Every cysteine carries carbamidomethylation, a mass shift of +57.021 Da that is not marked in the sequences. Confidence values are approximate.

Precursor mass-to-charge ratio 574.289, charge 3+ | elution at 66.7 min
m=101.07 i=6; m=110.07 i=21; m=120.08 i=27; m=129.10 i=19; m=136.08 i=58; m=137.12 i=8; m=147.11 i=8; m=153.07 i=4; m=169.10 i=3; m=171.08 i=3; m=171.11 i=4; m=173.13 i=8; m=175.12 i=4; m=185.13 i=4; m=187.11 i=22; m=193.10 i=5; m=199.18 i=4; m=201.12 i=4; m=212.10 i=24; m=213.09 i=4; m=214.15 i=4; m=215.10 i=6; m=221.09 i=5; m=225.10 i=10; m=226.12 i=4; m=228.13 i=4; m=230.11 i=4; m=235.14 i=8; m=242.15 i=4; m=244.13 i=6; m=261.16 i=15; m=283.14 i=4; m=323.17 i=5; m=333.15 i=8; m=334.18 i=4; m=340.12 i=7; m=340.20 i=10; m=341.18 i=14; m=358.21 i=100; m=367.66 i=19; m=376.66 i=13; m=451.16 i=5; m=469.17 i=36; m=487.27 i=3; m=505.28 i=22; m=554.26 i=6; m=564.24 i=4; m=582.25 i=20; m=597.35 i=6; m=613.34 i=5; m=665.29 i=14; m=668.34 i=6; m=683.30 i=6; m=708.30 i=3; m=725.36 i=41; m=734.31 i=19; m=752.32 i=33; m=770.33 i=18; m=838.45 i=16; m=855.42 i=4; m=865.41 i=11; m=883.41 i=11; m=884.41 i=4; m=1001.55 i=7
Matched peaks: 147.11 is y1 +K | 261.16 is y2 +N | 358.21 is y3 +P | 505.28 is y4 +F | 668.34 is y5 +Y | 725.36 is y6 +G | 838.45 is y7 +L | 225.10 is b2 +HS | 340.12 is b3 +D | 469.17 is b4 +E | 582.25 is b5 +L | 683.30 is b6 +T | 770.33 is b7 +S | 883.41 is b8 +L | 129.10 is y1-H2O | 244.13 is y2-NH3 | 340.20 is y3-H2O | 341.18 is y3-NH3 | 487.27 is y4-H2O | 451.16 is b4-H2O | 564.24 is b5-H2O | 665.29 is b6-H2O | 333.15 is b6-H2O^2 | 752.32 is b7-H2O | 376.66 is b7-H2O^2 | 865.41 is b8-H2O | 554.26 is a5 | 855.42 is a8 | 171.11 is int(LG) | 173.13 is int(SL-CO) | 193.10 is int(GY-CO) | 201.12 is int(SL) | 212.10 is int(PN) | 221.09 is int(GY) | 334.18 is int(LGY) | 110.07 is imm. H | 120.08 is imm. F | 136.08 is imm. Y
Suggested sequence: HSDELTSLLGYFPNK
Confidence: high, 99%
Could also be: none close
PTMs: none | Calculated monoisotopic mass: 1719.8468 Da | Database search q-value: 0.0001 | From protein: DNA repair protein RAD50 (RAD50, Q92878) | Location: 559-573 | Neutral mass: 1719.845 Da

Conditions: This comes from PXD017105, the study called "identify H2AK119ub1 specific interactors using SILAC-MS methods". The sample analysed here came from Homo sapiens. Proteins were subjected to digestion with trypsin. Mass spectrometer: Q Exactive. Fragmentation method: HCD.